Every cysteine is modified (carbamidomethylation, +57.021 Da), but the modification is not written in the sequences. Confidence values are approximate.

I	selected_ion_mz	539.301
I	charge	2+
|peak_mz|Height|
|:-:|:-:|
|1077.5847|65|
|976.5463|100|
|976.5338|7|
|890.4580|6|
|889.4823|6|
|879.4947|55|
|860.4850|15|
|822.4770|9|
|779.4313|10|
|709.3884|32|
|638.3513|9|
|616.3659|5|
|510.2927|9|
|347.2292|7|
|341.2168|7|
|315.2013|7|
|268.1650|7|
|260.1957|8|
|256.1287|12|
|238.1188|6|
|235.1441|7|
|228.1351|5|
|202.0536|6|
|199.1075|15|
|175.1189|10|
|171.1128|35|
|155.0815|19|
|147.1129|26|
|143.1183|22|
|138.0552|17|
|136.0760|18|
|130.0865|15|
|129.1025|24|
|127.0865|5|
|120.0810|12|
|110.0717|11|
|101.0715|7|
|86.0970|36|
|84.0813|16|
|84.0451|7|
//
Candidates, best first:
* TPGLAQYSIK (prob. 99%)
Mods: none | Cleavages seen: 9 of 9 | Protein match: T-complex protein 1 subunit theta (SMACR_01988, A0A8S8ZQT0) | Protein's organism: Sordaria macrospora | Measured neutral mass: 1076.587 Da | Order not fixed by the main ion series: none
Identified fragments: 84.0451 imm Q-NH3, 84.0813 imm K-NH3, 86.0970 imm L/I, 101.0715 imm Q, 127.0865 internal PG-CO, 129.1025 y1-H2O, 130.0865 y1-NH3, 136.0760 imm Y, 147.1129 y1, 155.0815 internal PG, 171.1128 a2, 199.1075 b2, 228.1351 a3, 238.1188 b3-H2O, 256.1287 b3, 260.1957 y2, 268.1650 internal PGL, 347.2292 y3, 510.2927 y4, 638.3513 y5, 709.3884 y6, 822.4770 y7, 879.4947 y8, 976.5463 y9

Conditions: The sample originates from Sordaria macrospora. Sample conditions: material: mycelium; medium: biomalt maize medium (BMM), liquid; time: 3 days growth; extract: anti-TagRFP-T pulldown, in-gel tryptic digest. Enzyme: trypsin. The instrument used was Q Exactive HF. Fragment m/z values are singly charged equivalents where a charge could be assigned, and as recorded otherwise.